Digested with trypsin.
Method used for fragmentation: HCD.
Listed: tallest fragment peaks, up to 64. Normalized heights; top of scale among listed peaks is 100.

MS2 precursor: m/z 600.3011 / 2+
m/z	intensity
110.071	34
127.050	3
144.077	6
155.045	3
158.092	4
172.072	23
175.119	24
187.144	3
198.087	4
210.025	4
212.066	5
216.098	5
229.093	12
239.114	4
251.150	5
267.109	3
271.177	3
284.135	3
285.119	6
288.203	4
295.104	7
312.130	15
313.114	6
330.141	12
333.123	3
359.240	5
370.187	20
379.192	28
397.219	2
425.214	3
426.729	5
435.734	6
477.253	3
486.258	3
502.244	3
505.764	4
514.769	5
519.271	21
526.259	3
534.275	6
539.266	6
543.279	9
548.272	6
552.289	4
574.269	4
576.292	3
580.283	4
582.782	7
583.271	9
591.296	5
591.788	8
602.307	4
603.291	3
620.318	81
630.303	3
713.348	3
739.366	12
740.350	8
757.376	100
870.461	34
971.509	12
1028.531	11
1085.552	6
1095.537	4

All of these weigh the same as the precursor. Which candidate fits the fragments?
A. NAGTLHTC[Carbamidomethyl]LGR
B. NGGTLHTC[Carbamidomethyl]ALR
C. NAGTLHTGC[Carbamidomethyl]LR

Answer: B
How many b and y ions does each candidate match? 3 for A, 19 for B and 4 for C.

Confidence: 0.99
Fragment matches: imm(H) 110.071 | a2 144.077 | b2-NH3 155.045 | y1-NH3 158.092 | b2 172.072 | y1 175.119 | GGT-H2O internal 198.087 | b3-NH3 212.066 | GGT internal 216.098 | b3 229.093 | HT internal 239.114 | LH internal 251.150 | y2-NH3 271.177 | y2 288.203 | b4-H2O 312.130 | b4-NH3 313.114 | b4 330.141 | TC[Carbamidomethyl]A internal 333.123 | y3 359.240 | y6-H2O^2 370.187 | y6^2 379.192 | b5-H2O 425.214 | y7-H2O^2 426.729 | y7^2 435.734 | y8-H2O^2 477.253 | y8^2 486.258 | y4-NH3 502.244 | y9-H2O^2 505.764 | y9^2 514.769 | y4 519.271 | y10-H2O^2 534.275 | y10^2 543.279 | a6 552.289 | b6 580.283 | p-H2O^2 591.296 | p-NH3^2 591.788 | y5-H2O 602.307 | y5-NH3 603.291 | y5 620.318 | y6-H2O 739.366 | y6-NH3 740.350 | y6 757.376 | y7 870.461 | y8 971.509 | y9 1028.531 | y10 1085.552